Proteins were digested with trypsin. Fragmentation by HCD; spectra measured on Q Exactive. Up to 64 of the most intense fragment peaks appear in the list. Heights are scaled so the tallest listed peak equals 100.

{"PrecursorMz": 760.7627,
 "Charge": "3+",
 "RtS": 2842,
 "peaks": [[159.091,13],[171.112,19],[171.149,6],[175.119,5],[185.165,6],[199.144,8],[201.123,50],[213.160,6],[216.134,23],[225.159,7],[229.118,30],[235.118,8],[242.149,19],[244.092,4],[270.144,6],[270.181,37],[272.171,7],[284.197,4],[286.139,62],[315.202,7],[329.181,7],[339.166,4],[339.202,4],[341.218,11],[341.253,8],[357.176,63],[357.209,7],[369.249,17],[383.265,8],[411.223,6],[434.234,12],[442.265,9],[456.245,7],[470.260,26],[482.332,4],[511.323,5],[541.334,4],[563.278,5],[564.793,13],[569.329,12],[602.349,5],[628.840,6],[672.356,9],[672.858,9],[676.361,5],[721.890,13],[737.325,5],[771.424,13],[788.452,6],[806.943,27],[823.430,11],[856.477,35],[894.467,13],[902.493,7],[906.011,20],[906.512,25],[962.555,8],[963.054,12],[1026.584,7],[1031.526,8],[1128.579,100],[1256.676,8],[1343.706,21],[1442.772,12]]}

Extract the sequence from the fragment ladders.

Since the precursor at m/z 760.7627 has charge 3+, its neutral mass is 2279.266 Da.

y series, read from the C-terminus, starting from water plus a proton (19.018):
y1 175.119: +156.101 = R
y? 434.234: +259.115 = possibly C(+57.02) + V, or M + Q (order not shown)
y? 563.278: +129.044 = E
y? 676.361: +113.083 = L/I
y? 823.430: +147.069 = F
y? 894.467: +71.037 = A
y? 1031.526: +137.059 = H
y? 1128.579: +97.053 = P
y? 1256.676: +128.097 = K
y? 1343.706: +87.030 = S
y? 1442.772: +99.066 = V
From: last y ion; to: whole peptide (MH+); difference: 837.50 = a gap, not read here

Reading the b ions from the N-terminus, with a proton (1.007) as the start:
b2 229.118: +228.111 = possibly D + L/I, or E + V, or M + P (order not shown)
b3 286.139: +57.021 = G
b4 357.176: +71.037 = A
b5 470.260: +113.084 = L/I
b6 569.329: +99.069 = V

From b 569.329, y 1442.772 and the neutral mass: 269.18 = possibly L/I + R (order not shown)

These singly charged ions give only part of the sequence: [gap 228.111]GALV[gap 269.18]VSKPHAFLE[gap 259.115]R. Mass does not tell L from I, so L stands for either.

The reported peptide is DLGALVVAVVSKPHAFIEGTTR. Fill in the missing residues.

Gap 228.111 -> DL (228.111)
Gap 269.18 -> VAV (269.174)
Gap 259.115 -> GTT (259.117)
Calculated mass 2279.264 Da; observed 2279.266 Da.

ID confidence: 0.99
Peak annotations: 171.112 -> internal LG | 171.149 -> internal VV-CO | 175.119 -> y1 | 185.165 -> internal LV-CO | 199.144 -> internal VV | 201.123 -> a2 | 213.160 -> internal LV | 216.134 -> internal SK | 229.118 -> b2 | 235.118 -> internal PH | 242.149 -> internal LGA | 270.181 -> internal VVA | 284.197 -> internal ALV | 286.139 -> b3 | 315.202 -> internal VSK | 329.181 -> a4 | 339.166 -> b4-H2O | 341.218 -> internal GALV | 357.176 -> b4 | 369.249 -> internal VVAV | 383.265 -> internal ALVV | 434.234 -> y4 | 442.265 -> a5 | 470.260 -> b5 | 541.334 -> a6 | 563.278 -> y5 | 564.793 -> y10²⁺ | 569.329 -> b6 | 628.840 -> y11²⁺ | 672.356 -> y12²⁺ | 672.858 -> y12²⁺ M+1 | 676.361 -> y6 | 721.890 -> y13²⁺ | 771.424 -> y14²⁺ | 806.943 -> y15²⁺ | 823.430 -> y7 | 856.477 -> y16²⁺ | 894.467 -> y8 | 906.011 -> y17²⁺ | 906.512 -> y17²⁺ M+1 | 962.555 -> y18²⁺ | 963.054 -> y18²⁺ M+1 | 1026.584 -> y20²⁺ | 1031.526 -> y9 | 1128.579 -> y10 | 1256.676 -> y11 | 1343.706 -> y12 | 1442.772 -> y13